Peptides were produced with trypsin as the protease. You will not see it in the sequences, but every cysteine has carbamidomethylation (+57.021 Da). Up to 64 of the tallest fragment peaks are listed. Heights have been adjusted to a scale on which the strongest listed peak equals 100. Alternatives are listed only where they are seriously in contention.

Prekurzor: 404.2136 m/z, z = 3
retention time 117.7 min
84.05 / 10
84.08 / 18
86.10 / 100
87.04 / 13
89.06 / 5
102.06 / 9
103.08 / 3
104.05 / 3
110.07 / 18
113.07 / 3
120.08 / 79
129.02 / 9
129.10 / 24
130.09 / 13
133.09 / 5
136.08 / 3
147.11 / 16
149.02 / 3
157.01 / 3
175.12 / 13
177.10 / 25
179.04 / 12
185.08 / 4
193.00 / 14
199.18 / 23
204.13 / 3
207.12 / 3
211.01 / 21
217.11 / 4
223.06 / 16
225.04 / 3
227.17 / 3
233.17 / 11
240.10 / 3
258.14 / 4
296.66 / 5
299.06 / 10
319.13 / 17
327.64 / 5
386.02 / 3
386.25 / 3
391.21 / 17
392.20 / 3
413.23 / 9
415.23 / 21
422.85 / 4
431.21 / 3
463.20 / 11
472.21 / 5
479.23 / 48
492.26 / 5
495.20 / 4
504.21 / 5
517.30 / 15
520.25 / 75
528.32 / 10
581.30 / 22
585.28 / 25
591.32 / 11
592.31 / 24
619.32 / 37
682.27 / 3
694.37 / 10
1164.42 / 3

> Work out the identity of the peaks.
ion	m/z
y1+ +K	147.11
y4+ +GM[Oxidation]Q	479.23
y5+ +L	592.31
y5++	296.66
b3+ +RYA	391.21
b4+ +E	520.25
b5+ +V	619.32
y1-H2O+	129.10
y1-NH3+	130.09
y2-NH3+	258.14
y4-CH4SO+	415.23
y5-CH4SO+	528.32
a4+	492.26
a5+	591.32
imm(E-H2O)	84.05
imm(K-NH3)	84.08
imm(L/I)	86.10
imm(E)	102.06
imm(M)	104.05
imm(Y)	136.08

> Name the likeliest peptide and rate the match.
1. RYAEVLGM[Oxidation]QK (confidence 99%)

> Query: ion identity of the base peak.
The signal at m/z 86.10 corresponds to imm(L/I), namely the immonium ion of leucine or isoleucine.

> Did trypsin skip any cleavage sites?
missed=1; after R1.

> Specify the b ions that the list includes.
b3, b4 and b5.

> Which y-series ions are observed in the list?
y1, y4 and y5.